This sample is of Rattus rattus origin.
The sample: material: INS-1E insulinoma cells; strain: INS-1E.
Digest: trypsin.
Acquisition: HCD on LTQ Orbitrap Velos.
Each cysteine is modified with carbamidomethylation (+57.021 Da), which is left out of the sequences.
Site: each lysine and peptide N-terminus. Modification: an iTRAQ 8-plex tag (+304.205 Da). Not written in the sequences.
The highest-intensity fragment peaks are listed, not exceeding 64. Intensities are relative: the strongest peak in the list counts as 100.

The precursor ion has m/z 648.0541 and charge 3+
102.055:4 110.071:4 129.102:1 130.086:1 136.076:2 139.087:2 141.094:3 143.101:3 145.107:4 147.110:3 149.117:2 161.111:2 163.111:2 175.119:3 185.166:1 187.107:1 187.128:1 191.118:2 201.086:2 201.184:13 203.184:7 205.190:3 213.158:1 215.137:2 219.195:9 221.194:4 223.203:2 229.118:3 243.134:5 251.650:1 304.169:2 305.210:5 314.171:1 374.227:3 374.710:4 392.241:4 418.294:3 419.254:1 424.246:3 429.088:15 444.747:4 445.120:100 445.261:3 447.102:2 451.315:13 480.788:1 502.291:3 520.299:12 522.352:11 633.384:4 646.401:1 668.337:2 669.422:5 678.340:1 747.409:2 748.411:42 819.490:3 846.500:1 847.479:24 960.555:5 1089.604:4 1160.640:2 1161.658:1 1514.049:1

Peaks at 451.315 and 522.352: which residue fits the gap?
The residue mass of alanine (A) is 71.037, which matches the gap of 71.037.

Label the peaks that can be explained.
y1+ +K at 451.315, y2+ +A at 522.352, y3+ +F at 669.422, b1+ +S at 392.241, b2+ +Q at 520.299, b3+ +L at 633.384, b4+ +D at 748.411, b5+ +V at 847.479, b6+ +L at 960.555, b7+ +E at 1089.604, b8+ +A at 1160.640, b2-H2O+ at 502.291, a5+ at 819.490, internal-LEA at 314.171, imm. E at 102.055, whole tag at 305.210, b8+ iso1 at 1161.658

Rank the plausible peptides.
SQLDVLEALFAK, very high

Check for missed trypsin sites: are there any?
None were missed.

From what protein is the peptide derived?
Homeobox protein OTX1 (Otx1, Q63410, Rattus norvegicus), residues 48 to 59.